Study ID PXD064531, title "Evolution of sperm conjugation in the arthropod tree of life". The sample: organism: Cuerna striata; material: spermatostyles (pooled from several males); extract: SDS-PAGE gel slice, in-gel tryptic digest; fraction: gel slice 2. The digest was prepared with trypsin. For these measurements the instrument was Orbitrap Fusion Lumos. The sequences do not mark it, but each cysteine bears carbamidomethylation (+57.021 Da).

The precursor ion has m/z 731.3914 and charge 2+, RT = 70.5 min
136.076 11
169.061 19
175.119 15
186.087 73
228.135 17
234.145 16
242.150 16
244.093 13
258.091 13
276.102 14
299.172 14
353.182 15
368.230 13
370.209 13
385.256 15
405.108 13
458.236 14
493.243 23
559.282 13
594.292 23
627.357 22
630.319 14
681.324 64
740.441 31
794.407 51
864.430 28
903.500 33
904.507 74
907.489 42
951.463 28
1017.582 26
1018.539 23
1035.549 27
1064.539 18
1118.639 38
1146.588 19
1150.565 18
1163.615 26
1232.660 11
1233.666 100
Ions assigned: 234.145 y2; 493.243 y4; 594.292 y5; 681.324 y6; 794.407 y7; 907.489 y8; 1035.549 y9; 1163.615 y10; 186.087 b2; 299.172 b3; 1146.588 y10-NH3; 169.061 b2-NH3; 370.209 internal-QIQ
Rank 1: GQIQQLISTCVSK (prob. 99%)
Modified residues: only the fixed ones; Molecular formula: C61H108N18O21S; Mass error: +1.7 ppm; Explained intensity: 39%; Neutral mass: 1460.768 Da; Residues the ladder does not order: G1-Q2, C10-V11, S12-K13